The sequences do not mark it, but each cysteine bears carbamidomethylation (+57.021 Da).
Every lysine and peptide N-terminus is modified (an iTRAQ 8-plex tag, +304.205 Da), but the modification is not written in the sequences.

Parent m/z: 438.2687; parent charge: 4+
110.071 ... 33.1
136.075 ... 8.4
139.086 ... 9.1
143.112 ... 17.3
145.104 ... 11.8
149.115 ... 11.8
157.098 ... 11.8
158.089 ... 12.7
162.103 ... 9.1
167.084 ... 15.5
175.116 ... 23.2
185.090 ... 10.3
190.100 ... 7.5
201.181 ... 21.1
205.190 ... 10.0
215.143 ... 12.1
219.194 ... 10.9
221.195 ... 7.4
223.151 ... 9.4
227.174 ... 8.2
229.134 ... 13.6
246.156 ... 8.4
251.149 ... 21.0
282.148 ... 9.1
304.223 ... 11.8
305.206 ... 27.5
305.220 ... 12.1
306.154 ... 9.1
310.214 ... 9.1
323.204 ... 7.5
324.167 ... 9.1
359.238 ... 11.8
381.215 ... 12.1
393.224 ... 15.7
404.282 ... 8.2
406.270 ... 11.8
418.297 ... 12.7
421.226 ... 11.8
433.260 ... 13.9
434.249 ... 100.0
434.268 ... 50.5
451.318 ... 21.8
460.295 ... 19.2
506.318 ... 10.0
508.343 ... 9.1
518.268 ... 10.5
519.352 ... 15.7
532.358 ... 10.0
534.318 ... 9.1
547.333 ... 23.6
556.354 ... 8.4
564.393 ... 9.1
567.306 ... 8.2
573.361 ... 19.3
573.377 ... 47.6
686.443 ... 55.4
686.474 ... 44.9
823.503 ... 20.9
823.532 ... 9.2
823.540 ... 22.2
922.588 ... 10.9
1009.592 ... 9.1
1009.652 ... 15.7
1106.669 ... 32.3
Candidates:
- ELPPSVHLLTLAR	99%
Explained intensity: 42%; Bond coverage: 12 of 12; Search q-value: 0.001; Protein match: Lysosomal alpha-mannosidase (MAN2B1, O46432); Position in protein: 893-905
Assigned peaks:
175.116	y1
246.156	y2
359.238	y3
460.295	y4
573.377	y5
686.443	y6
823.503	y7
922.588	y8
1009.592	y9
1106.669	y10
434.249	b1
547.333	b2
158.089	y1-NH3
556.354	y5-NH3
519.352	a2
306.154	internal SVH-H2O
324.167	internal SVH
518.268	internal PPSVH
110.071	immonium H

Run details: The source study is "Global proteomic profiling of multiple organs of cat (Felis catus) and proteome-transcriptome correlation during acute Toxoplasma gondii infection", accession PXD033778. The biological source of the sample is Felis catus. Conditions of this sample: time: 7 days post-infection. Protein cleavage by trypsin. Acquisition instrument: TripleTOF 5600.